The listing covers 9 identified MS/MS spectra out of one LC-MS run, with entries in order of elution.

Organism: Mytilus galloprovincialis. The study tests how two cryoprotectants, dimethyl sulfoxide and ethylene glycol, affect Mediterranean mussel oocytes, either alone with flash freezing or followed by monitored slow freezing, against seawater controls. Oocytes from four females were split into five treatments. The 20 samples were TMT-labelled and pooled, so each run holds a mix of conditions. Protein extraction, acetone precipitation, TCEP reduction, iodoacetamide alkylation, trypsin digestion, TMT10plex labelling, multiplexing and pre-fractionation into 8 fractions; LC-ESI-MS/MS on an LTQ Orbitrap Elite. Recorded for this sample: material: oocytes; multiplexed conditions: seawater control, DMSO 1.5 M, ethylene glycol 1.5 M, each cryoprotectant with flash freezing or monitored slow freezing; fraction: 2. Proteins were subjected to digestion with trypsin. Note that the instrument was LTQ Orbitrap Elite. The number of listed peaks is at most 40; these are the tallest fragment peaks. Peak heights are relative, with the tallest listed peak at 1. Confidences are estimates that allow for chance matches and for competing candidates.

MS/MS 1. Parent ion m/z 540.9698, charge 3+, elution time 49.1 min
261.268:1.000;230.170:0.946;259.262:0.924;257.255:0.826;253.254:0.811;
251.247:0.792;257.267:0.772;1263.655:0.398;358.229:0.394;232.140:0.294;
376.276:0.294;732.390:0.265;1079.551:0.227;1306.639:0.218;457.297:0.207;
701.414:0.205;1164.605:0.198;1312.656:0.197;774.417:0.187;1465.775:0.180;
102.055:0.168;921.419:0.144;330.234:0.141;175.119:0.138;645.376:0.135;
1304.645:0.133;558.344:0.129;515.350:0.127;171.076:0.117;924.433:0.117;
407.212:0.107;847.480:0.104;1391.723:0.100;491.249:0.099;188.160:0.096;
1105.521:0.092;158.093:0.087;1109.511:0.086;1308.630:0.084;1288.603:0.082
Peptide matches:
1) (tmt)-QVTSEEGERK(tmt) (0.99)
Fragment annotation: 376.276 y1, 847.480 y5, 1164.605 y8, 358.229 b1, 457.297 b2, 558.344 b3, 645.376 b4, 774.417 b5, 515.350 y2-NH3, 701.414 y4-NH3, 330.234 a1, 102.055 imm E, 230.170 whole tag

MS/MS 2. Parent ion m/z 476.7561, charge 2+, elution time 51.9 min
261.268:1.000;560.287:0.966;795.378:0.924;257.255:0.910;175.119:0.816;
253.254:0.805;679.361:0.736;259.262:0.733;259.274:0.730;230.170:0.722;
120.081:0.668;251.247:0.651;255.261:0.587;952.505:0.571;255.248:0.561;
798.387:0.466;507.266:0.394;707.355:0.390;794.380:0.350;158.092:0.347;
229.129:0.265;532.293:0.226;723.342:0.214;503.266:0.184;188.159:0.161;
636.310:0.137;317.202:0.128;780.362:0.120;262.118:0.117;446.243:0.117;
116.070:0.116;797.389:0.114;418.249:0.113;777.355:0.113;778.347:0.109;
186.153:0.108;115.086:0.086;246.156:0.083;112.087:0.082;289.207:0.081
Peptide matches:
1) (tmt)-SEGGFAR (0.99)
Fragment annotation: 175.119 y1, 246.156 y2, 507.266 y5, 636.310 y6, 317.202 b1, 446.243 b2, 503.266 b3, 560.287 b4, 707.355 b5, 158.092 y1-NH3, 229.129 y2-NH3, 289.207 a1, 418.249 a2, 532.293 a4, 679.361 a5, 952.505 precursor, 262.118 GGF internal, 112.087 imm R-NH3, 120.081 imm F, 230.170 whole tag

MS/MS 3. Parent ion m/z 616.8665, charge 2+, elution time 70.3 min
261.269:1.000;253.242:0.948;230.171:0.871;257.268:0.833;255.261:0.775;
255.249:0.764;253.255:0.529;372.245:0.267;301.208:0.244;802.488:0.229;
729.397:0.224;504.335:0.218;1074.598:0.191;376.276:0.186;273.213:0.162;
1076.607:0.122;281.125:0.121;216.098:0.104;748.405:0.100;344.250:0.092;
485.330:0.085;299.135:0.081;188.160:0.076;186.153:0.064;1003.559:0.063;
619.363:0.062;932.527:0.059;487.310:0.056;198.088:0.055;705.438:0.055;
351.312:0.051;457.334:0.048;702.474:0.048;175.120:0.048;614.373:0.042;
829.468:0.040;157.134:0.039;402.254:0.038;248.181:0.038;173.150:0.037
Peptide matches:
1) (tmt)-AAIEDQK(tmt) (0.99)
Fragment annotation: 376.276 y1, 504.335 y2, 619.363 y3, 748.405 y4, 932.527 y6, 301.208 b1, 372.245 b2, 485.330 b3, 614.373 b4, 729.397 b5, 487.310 y2-NH3, 273.213 a1, 344.250 a2, 457.334 a3, 230.171 whole tag

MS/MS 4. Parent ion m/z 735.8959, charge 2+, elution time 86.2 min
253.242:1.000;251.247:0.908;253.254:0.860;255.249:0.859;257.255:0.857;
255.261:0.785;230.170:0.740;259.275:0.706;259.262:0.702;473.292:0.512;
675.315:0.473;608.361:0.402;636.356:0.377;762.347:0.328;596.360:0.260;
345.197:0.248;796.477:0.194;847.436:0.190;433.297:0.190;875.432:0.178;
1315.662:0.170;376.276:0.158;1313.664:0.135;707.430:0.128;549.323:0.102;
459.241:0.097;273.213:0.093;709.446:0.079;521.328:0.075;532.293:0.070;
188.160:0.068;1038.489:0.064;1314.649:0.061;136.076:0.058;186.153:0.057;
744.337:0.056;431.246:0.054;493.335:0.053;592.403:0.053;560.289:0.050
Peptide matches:
1) (tmt)-DNTDSIYGK(tmt) (0.99)
Fragment annotation: 376.276 y1, 433.297 y2, 596.360 y3, 709.446 y4, 796.477 y5, 345.197 b1, 459.241 b2, 560.289 b3, 675.315 b4, 762.347 b5, 875.432 b6, 1038.489 b7, 744.337 b5-H2O, 431.246 a2, 532.293 a3, 847.436 a6, 136.076 imm Y, 230.170 whole tag

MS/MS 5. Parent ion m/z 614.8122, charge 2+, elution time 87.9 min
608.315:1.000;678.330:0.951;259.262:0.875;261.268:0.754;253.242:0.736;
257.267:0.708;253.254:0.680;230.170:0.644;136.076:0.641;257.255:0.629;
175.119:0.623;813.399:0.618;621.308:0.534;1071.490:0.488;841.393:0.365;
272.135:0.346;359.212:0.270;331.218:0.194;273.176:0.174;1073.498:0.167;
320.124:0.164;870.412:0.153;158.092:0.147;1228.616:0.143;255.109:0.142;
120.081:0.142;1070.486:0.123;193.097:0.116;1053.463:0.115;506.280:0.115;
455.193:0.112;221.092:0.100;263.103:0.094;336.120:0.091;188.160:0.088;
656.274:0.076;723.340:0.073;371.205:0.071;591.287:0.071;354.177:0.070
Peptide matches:
1) (tmt)-EFDGYVNR (0.99)
Fragment annotation: 175.119 y1, 608.315 y5, 723.340 y6, 870.412 y7, 359.212 b1, 506.280 b2, 621.308 b3, 678.330 b4, 841.393 b5, 158.092 y1-NH3, 272.135 y2-NH3, 371.205 y3-NH3, 591.287 y5-NH3, 331.218 a1, 813.399 a5, 1228.616 precursor, 193.097 GY-CO internal, 221.092 GY internal, 263.103 FD internal, 320.124 FDG internal, 336.120 DGY internal, 120.081 imm F, 136.076 imm Y, 230.170 whole tag

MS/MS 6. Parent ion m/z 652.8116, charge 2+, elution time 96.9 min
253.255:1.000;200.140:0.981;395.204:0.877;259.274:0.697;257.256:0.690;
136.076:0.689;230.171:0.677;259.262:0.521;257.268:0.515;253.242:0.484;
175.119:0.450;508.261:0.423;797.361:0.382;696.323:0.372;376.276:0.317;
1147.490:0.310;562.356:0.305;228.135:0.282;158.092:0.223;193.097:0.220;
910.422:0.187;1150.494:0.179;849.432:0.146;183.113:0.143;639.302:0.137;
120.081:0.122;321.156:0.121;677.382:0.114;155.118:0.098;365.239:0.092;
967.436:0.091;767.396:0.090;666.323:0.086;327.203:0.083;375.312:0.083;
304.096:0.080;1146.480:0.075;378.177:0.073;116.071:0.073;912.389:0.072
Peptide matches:
1) (tmt)-YDMGVDGYR (0.99)
Fragment annotation: 175.119 y1, 395.204 y3, 666.323 y6, 797.361 y7, 912.389 y8, 508.261 b2, 639.302 b3, 696.323 b4, 910.422 b6, 967.436 b7, 158.092 y1-NH3, 321.156 y2-NH3, 378.177 y3-NH3, 365.239 a1, 304.096 DMG internal, 136.076 imm Y, 230.171 whole tag

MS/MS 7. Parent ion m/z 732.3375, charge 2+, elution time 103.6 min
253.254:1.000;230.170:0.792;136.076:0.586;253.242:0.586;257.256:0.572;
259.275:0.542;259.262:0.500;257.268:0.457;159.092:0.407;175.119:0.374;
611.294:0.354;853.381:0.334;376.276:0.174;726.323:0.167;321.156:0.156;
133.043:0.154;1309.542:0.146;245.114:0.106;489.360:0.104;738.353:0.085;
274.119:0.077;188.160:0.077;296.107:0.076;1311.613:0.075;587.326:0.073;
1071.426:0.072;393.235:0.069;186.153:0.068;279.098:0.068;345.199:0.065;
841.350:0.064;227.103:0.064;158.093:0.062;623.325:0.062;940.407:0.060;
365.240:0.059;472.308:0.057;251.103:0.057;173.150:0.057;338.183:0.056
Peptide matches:
1) (tmt)-YTEDDSWYR (0.99)
Fragment annotation: 175.119 y1, 338.183 y2, 611.294 y4, 726.323 y5, 841.350 y6, 393.235 b1, 623.325 b3, 738.353 b4, 853.381 b5, 940.407 b6, 158.093 y1-NH3, 321.156 y2-NH3, 365.240 a1, 136.076 imm Y, 159.092 imm W, 230.170 whole tag

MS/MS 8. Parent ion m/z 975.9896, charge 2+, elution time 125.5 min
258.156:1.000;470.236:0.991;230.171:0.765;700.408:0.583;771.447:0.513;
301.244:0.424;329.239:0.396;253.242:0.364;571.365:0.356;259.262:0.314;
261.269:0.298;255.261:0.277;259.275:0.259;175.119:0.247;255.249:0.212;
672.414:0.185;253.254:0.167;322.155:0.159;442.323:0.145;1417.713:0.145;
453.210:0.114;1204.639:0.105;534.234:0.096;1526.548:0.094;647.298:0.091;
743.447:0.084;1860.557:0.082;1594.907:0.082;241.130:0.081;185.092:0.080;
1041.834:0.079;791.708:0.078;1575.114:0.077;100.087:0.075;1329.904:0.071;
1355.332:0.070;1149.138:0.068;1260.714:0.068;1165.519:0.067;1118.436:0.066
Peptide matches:
1) (tmt)-VIEEAPSTFVDPDM(ox)R (0.99)
Fragment annotation: 175.119 y1, 322.155 y2, 534.234 y4, 329.239 b1, 442.323 b2, 571.365 b3, 700.408 b4, 771.447 b5, 258.156 y2-CH4SO, 470.236 y4-CH4SO, 301.244 a1, 672.414 a4, 743.447 a5, 230.171 whole tag

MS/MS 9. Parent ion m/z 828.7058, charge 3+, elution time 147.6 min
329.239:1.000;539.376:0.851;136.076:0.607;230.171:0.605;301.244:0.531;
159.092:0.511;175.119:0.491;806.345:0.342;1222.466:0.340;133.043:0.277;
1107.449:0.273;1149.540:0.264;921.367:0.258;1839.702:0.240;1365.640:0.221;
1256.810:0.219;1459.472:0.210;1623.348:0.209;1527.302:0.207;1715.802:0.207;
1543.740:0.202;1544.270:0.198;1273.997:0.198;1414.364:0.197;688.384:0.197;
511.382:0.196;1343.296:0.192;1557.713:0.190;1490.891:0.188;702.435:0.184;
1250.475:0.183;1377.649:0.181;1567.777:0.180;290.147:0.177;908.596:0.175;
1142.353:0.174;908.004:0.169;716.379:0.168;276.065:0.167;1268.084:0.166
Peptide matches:
1) (tmt)-VPLYGDC(cam)DIDWDEQC(cam)VDR (0.99)
Fragment annotation: 175.119 y1, 290.147 y2, 806.345 y6, 921.367 y7, 1107.449 y8, 1222.466 y9, 329.239 b1, 539.376 b3, 702.435 b4, 1149.540 b8, 1377.649 b10, 301.244 a1, 511.382 a3, 276.065 DC(cam) internal, 133.043 imm C(cam), 136.076 imm Y, 159.092 imm W, 230.171 whole tag